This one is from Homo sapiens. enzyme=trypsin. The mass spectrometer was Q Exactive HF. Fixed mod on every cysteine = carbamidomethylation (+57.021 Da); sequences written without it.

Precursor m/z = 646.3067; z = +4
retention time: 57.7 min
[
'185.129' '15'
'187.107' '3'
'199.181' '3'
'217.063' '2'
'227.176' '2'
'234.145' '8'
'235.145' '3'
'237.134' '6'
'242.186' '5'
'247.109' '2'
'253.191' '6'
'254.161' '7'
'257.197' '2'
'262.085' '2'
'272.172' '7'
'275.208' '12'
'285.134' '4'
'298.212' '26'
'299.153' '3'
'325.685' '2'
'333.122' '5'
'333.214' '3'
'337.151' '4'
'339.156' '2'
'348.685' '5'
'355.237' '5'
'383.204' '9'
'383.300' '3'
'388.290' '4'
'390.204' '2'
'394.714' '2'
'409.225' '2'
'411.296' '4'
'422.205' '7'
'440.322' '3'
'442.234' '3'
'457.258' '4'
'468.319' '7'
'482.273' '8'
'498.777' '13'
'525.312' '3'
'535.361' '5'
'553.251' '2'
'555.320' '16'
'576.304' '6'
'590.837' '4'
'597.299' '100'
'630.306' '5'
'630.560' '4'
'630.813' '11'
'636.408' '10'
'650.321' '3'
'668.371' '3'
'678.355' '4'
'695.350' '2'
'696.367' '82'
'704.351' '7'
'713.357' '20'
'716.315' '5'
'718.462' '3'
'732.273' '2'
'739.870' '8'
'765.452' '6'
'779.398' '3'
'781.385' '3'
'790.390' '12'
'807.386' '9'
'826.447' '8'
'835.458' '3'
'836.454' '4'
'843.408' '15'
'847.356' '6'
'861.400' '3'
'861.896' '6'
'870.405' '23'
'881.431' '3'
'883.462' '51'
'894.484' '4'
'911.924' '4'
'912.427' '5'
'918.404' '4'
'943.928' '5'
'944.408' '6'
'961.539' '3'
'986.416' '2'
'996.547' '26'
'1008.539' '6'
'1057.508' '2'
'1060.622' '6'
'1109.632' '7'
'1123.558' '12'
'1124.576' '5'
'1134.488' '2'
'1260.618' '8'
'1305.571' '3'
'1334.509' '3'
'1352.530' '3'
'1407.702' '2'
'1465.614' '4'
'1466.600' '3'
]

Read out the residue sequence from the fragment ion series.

The neutral mass calculated from the precursor m/z 646.3067 and charge 4+ is 2581.198 Da.

Here is the y series, read from the C-terminus and starting from water plus a proton (19.018):
y2 275.208: +256.190 = a gap consistent with K + K
y3 388.290: +113.082 = L/I
y4 535.361: +147.071 = F
y5 636.408: +101.047 = T
y6 765.452: +129.044 = E
y7 894.484: +129.032 = E
y8 1008.539: +114.055 = N
y9 1123.558: +115.019 = D
y10 1260.618: +137.060 = H
y11 1407.702: +147.084 = F
From the final y ion to the whole peptide (MH+): 1174.50 = residues left unassigned

b ladder from the N-terminus, baseline proton = 1.007:
b2 254.161: +253.154 = a gap that could be P + R
b3 383.204: +129.043 = E
b4 482.273: +99.069 = V
b5 597.299: +115.026 = D
b6 696.367: +99.068 = V
b7 843.408: +147.041 = M(+15.99)

The complement of y 1407.702 lies 332.10 from b 843.408: residues left unassigned

The steps fix [253.154]EVDVM[Oxidation][332.10]FHDNEETFL[256.190], where a mass stands for residues that they leave open. L = Leu or Ile.

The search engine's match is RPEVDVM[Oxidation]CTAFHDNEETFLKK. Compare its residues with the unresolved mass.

Gap 253.154 -> RP (253.154)
Gap 332.10 -> C[Carbamidomethyl]TA (332.115)
Gap 256.190 -> KK (256.190)
The whole peptide comes to 2581.194 Da, against 2581.198 measured.

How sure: near certain
Peak identities:
237.134,b2-NH3
242.186,int(LK)
247.109,int(VM[Oxidation])
254.161,b2
257.197,y2-H2O
262.085,int(CT)
275.208,y2
285.134,int(FH)
299.153,b5^2+
333.122,int(CTA)
348.685,b6^2+
383.204,b3
388.290,y3
422.205,b7^2+
482.273,b4
535.361,y4
597.299,b5
630.306,precursor-CH4SO^4+
630.560,precursor-CH4SO^4+ 13C
630.813,y10^2+
636.408,y5
668.371,a6
678.355,b6-H2O
695.350,y11-H2O^2+
696.367,b6
704.351,y11^2+
739.870,y12^2+
765.452,y6
781.385,y13-H2O^2+
790.390,y13^2+
843.408,b7
861.400,y14-H2O^2+
861.896,y14-NH3^2+
870.405,y14^2+
894.484,y7
911.924,y15-CH4SO^2+
912.427,y15-CH4SO^2+ 13C
943.928,y15^2+
986.416,b8-NH3
1008.539,y8
1123.558,y9
1260.618,y10
1305.571,b11-NH3
1407.702,y11